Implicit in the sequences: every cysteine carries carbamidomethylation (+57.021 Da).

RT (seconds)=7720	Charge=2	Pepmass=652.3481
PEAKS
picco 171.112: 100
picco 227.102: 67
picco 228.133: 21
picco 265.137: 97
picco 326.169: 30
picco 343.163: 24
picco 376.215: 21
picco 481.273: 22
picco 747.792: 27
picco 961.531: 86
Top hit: GLGDPEVFLTQK - 90%
Elemental formula: C59H94N14O19
Calculated monoisotopic mass: 1302.6820 Da
Precursor error: -0.2 ppm
Backbone bonds with an ion: 4 of 11
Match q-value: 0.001
Residues whose order the peaks leave open: G1-L2, P5-L9, T10-K12
Fragment matches: 376.215: y(3), 961.531: y(8), 481.273: y(8)++, 171.112: b(2), 228.133: b(3), 343.163: b(4), 227.102: int. PE, 326.169: int. PEV

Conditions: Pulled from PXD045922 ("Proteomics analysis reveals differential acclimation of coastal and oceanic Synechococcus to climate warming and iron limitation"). The sample: organism: Synechococcus sp; material: cells; medium: Aquil synthetic seawater. Protein digestion was performed with trypsin. Instrument of acquisition: Q Exactive.